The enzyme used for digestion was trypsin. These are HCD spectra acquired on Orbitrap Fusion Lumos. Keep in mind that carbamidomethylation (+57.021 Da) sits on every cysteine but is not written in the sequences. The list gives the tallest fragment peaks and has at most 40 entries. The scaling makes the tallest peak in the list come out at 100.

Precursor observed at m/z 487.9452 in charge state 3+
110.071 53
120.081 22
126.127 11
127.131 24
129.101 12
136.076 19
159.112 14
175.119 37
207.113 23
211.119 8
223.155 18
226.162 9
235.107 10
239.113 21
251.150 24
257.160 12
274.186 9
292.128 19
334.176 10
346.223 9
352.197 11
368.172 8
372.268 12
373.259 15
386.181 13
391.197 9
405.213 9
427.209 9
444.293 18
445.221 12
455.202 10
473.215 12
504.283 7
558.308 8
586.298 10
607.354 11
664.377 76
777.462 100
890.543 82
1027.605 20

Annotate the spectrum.
  175.119 y1
  274.186 y2
  373.259 y3
  444.293 y4
  607.354 y5
  664.377 y6
  777.462 y7
  890.543 y8
  1027.605 y9
  334.176 b3
  257.160 y2-17
  159.112 a2
  207.113 internal SF-28
  211.119 internal TH-28
  223.155 internal HL-28
  235.107 internal SF
  239.113 internal TH
  251.150 internal HL
  292.128 internal GYA
  352.197 internal THL
  368.172 internal FTH-18
  386.181 internal FTH
  391.197 internal GYAV
  405.213 internal IGYA
  473.215 internal SFTH
  110.071 imm. H
  120.081 imm. F
  136.076 imm. Y

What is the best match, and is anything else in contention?
1. VSFTHLIGYAVVR [confident]

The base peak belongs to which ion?
The peak at m/z 777.462 belongs to y7, i.e. the last 7 residues (IGYAVVR), charge 1+.